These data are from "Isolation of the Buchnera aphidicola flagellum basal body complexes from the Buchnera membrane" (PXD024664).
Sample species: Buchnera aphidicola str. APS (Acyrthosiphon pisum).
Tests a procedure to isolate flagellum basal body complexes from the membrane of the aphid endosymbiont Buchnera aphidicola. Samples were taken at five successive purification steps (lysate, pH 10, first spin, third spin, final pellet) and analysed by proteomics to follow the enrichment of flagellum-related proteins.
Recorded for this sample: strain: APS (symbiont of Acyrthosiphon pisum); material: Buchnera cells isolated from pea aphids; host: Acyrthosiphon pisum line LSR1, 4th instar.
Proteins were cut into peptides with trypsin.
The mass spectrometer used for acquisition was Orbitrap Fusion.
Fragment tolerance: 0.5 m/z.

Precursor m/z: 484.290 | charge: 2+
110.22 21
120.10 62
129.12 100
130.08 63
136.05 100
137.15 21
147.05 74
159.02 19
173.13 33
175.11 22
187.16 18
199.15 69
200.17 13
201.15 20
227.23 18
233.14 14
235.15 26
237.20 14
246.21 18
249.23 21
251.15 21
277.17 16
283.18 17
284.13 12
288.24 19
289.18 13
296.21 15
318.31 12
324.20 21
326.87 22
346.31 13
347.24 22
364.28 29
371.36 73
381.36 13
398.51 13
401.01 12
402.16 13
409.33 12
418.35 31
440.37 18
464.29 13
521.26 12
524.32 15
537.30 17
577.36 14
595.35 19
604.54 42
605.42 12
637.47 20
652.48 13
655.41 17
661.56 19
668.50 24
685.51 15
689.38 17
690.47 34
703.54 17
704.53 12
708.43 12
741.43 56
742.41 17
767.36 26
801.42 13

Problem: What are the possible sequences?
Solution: IIHWASLK
Confidence: near certain, 99%

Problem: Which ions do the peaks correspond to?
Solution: 129.12 = y1-H2O, 147.05 = y1, 371.36 = y6^2, 199.15 = a2, 741.43 = y6, 604.54 = y5, 418.35 = y4, 364.28 = b3, 347.24 = y3, 110.22 = H immonium, 159.02 = W immonium, 227.23 = b2, 742.41 = y6+i, 346.31 = b3-H2O, 605.42 = y5+i, 708.43 = b6

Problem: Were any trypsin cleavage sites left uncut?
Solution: No site was missed.

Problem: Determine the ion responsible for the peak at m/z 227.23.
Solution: The peak at m/z 227.23 comes from b2, that is, the first 2 residues (II), charge 1+.